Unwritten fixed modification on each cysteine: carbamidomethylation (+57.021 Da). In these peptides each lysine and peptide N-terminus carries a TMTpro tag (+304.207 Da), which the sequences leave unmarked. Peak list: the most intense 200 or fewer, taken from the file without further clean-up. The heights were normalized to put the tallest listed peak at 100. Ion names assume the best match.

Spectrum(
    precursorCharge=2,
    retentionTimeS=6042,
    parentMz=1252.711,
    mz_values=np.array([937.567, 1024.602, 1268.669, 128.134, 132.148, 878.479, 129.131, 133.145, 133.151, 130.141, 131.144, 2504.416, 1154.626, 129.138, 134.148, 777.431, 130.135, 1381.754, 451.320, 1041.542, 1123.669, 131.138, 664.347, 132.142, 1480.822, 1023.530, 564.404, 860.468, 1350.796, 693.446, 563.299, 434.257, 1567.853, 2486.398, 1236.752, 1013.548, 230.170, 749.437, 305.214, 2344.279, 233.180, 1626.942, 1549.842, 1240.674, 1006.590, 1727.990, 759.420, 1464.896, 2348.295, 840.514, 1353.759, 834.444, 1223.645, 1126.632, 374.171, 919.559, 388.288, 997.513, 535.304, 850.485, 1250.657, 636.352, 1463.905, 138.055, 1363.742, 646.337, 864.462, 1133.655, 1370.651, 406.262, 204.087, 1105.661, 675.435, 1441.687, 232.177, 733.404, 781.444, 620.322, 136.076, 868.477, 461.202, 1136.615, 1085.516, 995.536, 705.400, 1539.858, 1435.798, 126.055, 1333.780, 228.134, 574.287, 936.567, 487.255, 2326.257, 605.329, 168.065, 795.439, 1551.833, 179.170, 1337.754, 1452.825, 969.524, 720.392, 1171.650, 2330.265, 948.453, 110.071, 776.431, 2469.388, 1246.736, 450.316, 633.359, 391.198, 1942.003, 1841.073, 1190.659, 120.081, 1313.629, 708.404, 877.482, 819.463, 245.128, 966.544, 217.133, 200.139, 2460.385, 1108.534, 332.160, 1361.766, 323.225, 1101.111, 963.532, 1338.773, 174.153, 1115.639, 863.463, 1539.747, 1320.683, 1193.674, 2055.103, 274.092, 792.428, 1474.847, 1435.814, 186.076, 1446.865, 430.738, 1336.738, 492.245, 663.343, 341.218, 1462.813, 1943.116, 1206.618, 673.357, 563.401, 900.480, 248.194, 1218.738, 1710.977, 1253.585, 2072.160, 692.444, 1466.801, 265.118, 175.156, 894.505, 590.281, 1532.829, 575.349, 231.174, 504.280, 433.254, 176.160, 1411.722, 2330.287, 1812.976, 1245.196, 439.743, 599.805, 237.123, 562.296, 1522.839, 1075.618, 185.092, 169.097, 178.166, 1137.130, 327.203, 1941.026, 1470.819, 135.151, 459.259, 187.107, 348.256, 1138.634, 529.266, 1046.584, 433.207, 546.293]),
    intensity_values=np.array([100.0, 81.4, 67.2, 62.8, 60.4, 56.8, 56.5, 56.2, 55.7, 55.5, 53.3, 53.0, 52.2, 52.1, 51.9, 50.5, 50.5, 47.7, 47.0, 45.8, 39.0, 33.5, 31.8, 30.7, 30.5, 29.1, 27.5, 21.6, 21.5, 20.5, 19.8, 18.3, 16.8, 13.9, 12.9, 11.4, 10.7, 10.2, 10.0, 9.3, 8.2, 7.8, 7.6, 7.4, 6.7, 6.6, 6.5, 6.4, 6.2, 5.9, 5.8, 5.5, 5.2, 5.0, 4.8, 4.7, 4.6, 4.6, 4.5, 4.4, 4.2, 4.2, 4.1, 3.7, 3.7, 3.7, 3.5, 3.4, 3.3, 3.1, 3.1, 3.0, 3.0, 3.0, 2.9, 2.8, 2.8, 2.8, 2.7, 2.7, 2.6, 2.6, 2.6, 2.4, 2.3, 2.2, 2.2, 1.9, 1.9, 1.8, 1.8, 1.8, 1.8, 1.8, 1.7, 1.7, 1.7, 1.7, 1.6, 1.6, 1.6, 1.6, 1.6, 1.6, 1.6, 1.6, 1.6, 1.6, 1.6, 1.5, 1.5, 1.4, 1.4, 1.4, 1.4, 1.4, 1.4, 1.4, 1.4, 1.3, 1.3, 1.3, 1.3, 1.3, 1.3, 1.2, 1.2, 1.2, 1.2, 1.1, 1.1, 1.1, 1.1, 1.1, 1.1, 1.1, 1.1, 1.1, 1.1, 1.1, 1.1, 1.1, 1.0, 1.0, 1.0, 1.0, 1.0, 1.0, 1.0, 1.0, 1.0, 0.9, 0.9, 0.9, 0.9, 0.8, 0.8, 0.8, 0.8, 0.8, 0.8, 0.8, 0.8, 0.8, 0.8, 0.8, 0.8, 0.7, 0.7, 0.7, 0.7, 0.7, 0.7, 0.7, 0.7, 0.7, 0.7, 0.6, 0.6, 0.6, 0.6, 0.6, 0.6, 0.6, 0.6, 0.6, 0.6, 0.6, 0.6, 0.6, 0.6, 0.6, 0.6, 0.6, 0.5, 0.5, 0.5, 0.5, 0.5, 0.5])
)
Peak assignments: y1 +K at 451.320; y2 +L at 564.404; y3 +E at 693.446; y4 +F at 840.514; y5 +P at 937.567; y6 +S at 1024.602; y7 +V at 1123.669; y8 +I at 1236.752; y9 +N at 1350.796; y11 +YL at 1626.942; y12 +T at 1727.990; y13 +L at 1841.073; b1 +E at 434.257; b2 +E at 563.299; b3 +T at 664.347; b4 +L at 777.431; b5 +T at 878.479; b6 +Y at 1041.542; b7 +L at 1154.626; b8 +N at 1268.669; b9 +I at 1381.754; b10 +V at 1480.822; b11 +S at 1567.853; b14 +PFE at 1941.026; y3-H2O at 675.435; y5-H2O at 919.559; y6-H2O at 1006.590; y7-H2O at 1105.661; y8-H2O at 1218.738; y9-NH3 at 1333.780; y10-NH3 at 1446.865; y12-NH3 at 1710.977; b3-H2O at 646.337; b4-H2O at 759.420; b5-H2O at 860.468; b6-H2O at 1023.530; b7-H2O at 1136.615; b8-H2O at 1250.657; b9-H2O at 1363.742; b10-H2O at 1462.813; b11-H2O at 1549.842; a1 at 406.262; a2 at 535.304; a3 at 636.352; a4 at 749.437; a5 at 850.485; a6 at 1013.548; a7 at 1126.632; a8 at 1240.674; a9 at 1353.759; a10 at 1452.825; a11 at 1539.858; p at 2504.416; internal-VS-H2O at 169.097; internal-SP at 185.092; internal-VS at 187.107; internal-LN-CO at 200.139; internal-PF-CO at 217.133; internal-LN at 228.134; internal-TY-CO at 237.123; internal-PF at 245.128; internal-TY at 265.118; internal-NIV at 327.203; internal-SPF at 332.160; internal-LNI at 341.218; internal-PFE at 374.171; internal-YLN at 391.198; internal-SPFE at 461.202; internal-PFEL at 487.255; internal-TYLN at 492.245; internal-YLNI at 504.280; imm(F) at 120.081; imm(Y) at 136.076; whole tag at 305.214; tag reporter at 128.134; tag reporter at 129.131; tag reporter at 129.138; tag reporter at 130.135; tag reporter at 130.141; tag reporter at 131.138; tag reporter at 131.144; tag reporter at 132.142; tag reporter at 132.148; tag reporter at 133.145; tag reporter at 133.151; tag reporter at 134.148; tag reporter at 135.151
Candidate: EETLTYLNIVSPFELK [99%]
PTMs: only the fixed ones; Formula: C104[13C]14H188N20[15N]4O34; Theoretical neutral mass: 2503.4071 Da; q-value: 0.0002

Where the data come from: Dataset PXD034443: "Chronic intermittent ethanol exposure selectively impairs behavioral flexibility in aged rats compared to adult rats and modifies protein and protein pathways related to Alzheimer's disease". The biological material was derived from Rattus norvegicus. Recorded for this sample: material: hippocampus; time: aged (70 weeks old at start); tmt mix: ethanol gavage and water gavage rats; fraction: 9. Cleaved with trypsin. Mass spectrometer: Q Exactive HF.